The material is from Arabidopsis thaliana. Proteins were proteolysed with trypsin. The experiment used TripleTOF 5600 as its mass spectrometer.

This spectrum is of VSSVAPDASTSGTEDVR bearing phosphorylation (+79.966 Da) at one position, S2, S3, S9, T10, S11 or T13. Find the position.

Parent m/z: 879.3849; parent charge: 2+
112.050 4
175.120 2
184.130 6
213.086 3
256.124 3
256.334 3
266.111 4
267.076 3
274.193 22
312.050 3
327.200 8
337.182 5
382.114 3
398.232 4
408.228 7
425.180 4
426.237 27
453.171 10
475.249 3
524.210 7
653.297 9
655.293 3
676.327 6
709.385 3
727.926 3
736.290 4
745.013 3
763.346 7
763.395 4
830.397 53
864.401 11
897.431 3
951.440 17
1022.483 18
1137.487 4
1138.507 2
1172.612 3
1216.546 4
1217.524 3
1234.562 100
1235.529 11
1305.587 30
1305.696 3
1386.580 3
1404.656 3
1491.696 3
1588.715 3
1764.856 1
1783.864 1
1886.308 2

Looking at b(2) at 267.076 and y(15) at 1491.696, the match is with S2, not with S3. S2 accounts for y(10) at 1022.483, y(12) at 1234.562 and y(13) at 1305.587, which S9 cannot do. y(10) at 1022.483, y(12) at 1234.562 and y(13) at 1305.587 will fit S2 but will not fit T10. Site: S2. Peptide: VS[Phospho]SVAPDASTSGTEDVR.

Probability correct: 95%
Fragment matches: y(1) (175.120), internal-PD (213.086), b(2) (267.076), y(2) (274.193), a(4) (425.180), b(5)-H3PO4 (426.237), b(4) (453.171), b(5) (524.210), y(13)²⁺ (653.297), y(6) (676.327), b(7) (736.290), y(7) (763.346), p-H3PO4²⁺ (830.397), y(8) (864.401), b(10)-H3PO4 (897.431), y(9) (951.440), y(10) (1022.483), y(11) (1137.487), y(12)-H2O (1216.546), y(12)-NH3 (1217.524), y(12) (1234.562), y(13) (1305.587), b(15)-H3PO4 (1386.580), y(14) (1404.656), y(15) (1491.696)